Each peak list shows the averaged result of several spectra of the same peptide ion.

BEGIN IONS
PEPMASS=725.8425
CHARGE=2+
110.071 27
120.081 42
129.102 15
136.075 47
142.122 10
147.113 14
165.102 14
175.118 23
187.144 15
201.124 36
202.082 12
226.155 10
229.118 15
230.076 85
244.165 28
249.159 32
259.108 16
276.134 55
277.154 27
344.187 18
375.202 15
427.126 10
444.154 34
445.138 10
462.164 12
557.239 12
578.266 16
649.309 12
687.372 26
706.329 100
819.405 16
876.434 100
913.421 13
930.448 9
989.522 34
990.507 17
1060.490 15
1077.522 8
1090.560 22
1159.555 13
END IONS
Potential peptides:
#1 NN(deam)MTIGIGAGQMSR [more likely than not, 65%]
#2 N(deam)NMTIGIGAGQMSR [less likely, 35%]
Source protein: Bifunctional purine biosynthesis protein PurH (purH, P15639)
Residues: 437-450
Fragment matches (best match): y1 at 175.118 | y5 at 578.266 | y6 at 649.309 | y7 at 706.329 | y8 at 819.405 | y9 at 876.434 | y10 at 989.522 | y11 at 1090.560 | b2 at 230.076 | b4 at 462.164 | b10 at 930.448 | b4-H2O at 444.154 | b4-NH3 at 445.138 | b5-H2O at 557.239 | b10-NH3 at 913.421 | a2 at 202.082

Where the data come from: Sample: Escherichia coli. Acquired with HCD fragmentation.